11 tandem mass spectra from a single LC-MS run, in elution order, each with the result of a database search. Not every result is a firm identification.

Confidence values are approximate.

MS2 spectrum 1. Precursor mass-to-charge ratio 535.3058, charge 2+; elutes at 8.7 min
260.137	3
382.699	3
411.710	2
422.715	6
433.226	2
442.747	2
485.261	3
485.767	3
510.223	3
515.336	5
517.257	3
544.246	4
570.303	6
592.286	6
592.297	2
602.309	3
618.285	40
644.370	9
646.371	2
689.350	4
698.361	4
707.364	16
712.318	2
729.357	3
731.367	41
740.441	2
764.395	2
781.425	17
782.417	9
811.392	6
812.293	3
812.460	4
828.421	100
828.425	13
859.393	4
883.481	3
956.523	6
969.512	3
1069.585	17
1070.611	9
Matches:
1) LKPLGEQER - 80%
2) none of these - 20%
Peak identities: y5 = 618.285, y6 = 731.367, y7 = 828.421, y8 = 956.523, y4-NH3 = 544.246, y7-NH3 = 811.392

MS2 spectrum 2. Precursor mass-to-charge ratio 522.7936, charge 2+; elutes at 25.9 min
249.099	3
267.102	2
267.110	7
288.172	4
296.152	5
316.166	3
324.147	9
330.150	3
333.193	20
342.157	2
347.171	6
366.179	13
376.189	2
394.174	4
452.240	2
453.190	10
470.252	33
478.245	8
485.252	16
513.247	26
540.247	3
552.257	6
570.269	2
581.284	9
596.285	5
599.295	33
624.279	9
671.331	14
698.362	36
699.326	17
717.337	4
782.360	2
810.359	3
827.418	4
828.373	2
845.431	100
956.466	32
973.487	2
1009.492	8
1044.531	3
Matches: none found

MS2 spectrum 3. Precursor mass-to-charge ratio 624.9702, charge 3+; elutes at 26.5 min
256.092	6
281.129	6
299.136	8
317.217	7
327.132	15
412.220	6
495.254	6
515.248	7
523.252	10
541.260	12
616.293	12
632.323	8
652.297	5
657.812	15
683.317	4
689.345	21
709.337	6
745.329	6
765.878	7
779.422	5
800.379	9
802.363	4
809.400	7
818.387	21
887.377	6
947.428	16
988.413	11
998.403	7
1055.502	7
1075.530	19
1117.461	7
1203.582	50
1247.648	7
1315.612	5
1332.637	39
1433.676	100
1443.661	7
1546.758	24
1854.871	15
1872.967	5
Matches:
1) EKEPGNSALEEREQEK - 70%
2) none of these - 30%
Peak identities: y5 = 689.345, y6 = 818.387, y7 = 947.428, y11 = 1332.637, b5 = 541.260, b10 = 1055.502, y4-H2O = 515.248, y6-H2O = 800.379, y11-NH3 = 1315.612, y11-H2O++ = 657.812, b5-H2O = 523.252

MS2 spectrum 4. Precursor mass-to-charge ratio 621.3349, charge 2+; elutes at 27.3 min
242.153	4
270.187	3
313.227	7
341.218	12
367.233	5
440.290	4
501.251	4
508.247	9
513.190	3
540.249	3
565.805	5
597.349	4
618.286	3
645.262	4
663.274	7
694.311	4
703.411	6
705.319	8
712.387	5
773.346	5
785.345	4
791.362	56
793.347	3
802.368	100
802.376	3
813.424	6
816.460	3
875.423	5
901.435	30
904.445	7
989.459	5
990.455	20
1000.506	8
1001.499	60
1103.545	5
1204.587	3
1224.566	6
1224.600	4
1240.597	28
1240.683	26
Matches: unidentified

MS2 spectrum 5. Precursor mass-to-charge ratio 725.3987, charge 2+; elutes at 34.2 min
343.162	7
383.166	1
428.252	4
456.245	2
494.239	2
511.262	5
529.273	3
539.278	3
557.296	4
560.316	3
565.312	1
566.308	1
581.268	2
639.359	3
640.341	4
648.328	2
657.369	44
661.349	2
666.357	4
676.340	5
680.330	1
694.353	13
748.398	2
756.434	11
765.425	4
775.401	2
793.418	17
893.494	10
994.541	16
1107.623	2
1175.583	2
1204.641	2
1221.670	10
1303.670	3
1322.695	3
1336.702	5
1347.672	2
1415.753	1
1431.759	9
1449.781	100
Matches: no peptide assigned

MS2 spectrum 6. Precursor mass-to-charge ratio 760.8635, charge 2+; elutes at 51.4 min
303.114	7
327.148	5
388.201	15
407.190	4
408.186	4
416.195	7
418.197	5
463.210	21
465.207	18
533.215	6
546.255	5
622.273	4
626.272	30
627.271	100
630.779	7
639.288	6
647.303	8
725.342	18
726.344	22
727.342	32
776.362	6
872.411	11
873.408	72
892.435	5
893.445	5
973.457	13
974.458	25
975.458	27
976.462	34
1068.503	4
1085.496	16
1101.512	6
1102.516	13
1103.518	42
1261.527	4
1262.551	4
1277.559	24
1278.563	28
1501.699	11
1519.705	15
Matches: unidentified

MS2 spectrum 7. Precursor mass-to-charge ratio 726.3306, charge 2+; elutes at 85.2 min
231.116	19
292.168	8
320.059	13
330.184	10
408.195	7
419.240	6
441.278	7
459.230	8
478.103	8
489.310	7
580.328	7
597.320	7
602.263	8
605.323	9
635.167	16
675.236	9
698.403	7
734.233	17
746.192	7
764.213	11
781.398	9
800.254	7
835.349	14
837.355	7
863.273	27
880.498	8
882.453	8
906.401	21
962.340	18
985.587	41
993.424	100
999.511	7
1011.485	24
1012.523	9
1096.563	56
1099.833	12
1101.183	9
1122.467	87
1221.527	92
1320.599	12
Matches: none found

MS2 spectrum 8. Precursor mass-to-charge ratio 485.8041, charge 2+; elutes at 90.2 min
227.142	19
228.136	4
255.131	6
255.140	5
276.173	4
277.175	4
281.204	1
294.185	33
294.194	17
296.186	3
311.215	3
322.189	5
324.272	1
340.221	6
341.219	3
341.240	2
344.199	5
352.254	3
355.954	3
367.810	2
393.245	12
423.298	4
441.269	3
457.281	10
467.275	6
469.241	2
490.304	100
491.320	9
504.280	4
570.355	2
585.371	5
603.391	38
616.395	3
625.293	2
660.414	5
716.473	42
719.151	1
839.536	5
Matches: unknown

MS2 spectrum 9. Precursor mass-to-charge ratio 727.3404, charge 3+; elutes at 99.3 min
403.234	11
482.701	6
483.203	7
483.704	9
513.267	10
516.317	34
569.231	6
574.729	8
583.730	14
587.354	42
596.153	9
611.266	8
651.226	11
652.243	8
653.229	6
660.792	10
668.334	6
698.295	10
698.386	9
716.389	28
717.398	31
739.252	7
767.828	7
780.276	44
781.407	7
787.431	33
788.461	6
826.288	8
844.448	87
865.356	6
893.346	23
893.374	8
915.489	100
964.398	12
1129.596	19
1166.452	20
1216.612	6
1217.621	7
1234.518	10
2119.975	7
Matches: unassigned

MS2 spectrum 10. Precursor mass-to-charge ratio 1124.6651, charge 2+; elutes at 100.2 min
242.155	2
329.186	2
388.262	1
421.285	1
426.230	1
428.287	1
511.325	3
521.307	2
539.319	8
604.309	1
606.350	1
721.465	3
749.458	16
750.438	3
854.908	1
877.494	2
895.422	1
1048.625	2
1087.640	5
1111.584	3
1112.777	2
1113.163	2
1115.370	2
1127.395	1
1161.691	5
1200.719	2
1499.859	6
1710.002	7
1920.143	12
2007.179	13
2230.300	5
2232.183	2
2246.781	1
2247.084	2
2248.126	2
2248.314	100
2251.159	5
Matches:
1) QSLPLPGLRGSPVERLYLPR - 60%
2) none of these - 40%
Peak identities: y15 = 1710.002, y17 = 1920.143, b3 = 329.186, b5 = 539.319, y10-H2O++ = 606.350, precursor = 2248.314

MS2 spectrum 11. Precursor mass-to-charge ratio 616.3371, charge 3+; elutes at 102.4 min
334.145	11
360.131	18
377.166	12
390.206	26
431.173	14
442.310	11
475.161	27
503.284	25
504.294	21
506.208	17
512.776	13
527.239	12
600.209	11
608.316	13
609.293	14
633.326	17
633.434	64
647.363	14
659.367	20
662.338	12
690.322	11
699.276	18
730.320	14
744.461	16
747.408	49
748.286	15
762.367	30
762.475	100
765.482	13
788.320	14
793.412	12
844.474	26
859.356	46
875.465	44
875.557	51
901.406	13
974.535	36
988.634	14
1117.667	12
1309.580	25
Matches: unidentified

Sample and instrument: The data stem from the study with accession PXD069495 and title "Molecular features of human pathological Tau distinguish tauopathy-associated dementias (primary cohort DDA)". The sample was obtained from Homo sapiens. Recorded for this sample: material: cerebral cortex; clinical group: Alzheimer disease; extract: sarkosyl-insoluble fraction. Enzyme used for proteolysis: trypsin. Tandem mass spectra were obtained on timsTOF Pro.